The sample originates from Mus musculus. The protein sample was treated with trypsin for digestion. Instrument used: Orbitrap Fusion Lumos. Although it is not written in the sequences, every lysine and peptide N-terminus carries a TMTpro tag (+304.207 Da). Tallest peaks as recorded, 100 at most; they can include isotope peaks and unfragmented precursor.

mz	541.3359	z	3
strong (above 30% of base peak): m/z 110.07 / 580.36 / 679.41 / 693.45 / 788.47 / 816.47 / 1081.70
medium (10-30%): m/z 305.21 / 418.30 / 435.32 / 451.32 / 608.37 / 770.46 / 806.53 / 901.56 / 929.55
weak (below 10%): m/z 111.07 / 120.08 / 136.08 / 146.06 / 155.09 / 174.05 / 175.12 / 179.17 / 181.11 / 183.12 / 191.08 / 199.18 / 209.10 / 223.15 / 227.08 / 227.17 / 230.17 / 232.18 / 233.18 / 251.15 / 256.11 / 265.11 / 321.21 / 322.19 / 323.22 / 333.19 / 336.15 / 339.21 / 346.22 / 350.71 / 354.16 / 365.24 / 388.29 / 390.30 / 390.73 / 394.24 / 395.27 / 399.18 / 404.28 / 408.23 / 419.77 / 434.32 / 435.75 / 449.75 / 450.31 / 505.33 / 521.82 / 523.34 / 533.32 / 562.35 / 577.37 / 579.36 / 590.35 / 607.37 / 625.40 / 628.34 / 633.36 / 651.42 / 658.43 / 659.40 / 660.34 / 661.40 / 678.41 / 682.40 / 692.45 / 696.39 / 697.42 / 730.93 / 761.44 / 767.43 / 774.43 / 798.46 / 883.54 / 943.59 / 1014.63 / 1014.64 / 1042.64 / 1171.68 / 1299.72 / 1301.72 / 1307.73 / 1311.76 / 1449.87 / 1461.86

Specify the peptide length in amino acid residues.
The peptide has 8 residues.

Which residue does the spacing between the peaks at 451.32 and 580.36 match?
The gap amounts to 129.04; the matching residue is glutamate (E) at residue mass 129.04.

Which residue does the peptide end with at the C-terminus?
Lysine, K.

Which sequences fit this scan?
{"LW(kyn)AHLIEK": "90%"}

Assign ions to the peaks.
  451.32 y1
  580.36 y2
  693.45 y3
  806.53 y4
  943.59 y5
  1014.63 y6
  418.30 b1
  608.37 b2
  679.41 b3
  816.47 b4
  929.55 b5
  1042.64 b6
  521.82 b6^2
  1171.68 b7
  562.35 y2-H2O
  661.40 b3-H2O
  798.46 b4-H2O
  390.30 a1
  651.42 a3
  788.47 a4
  901.56 a5
  1014.64 a6
  181.11 internal AH-CO
  199.18 internal LI-CO
  209.10 internal AH
  223.15 internal HL-CO
  227.17 internal LI
  251.15 internal HL
  322.19 internal AHL
  399.18 internal W(kyn)AH
  110.07 immonium H
  305.21 whole tag
  111.07 immonium H isotope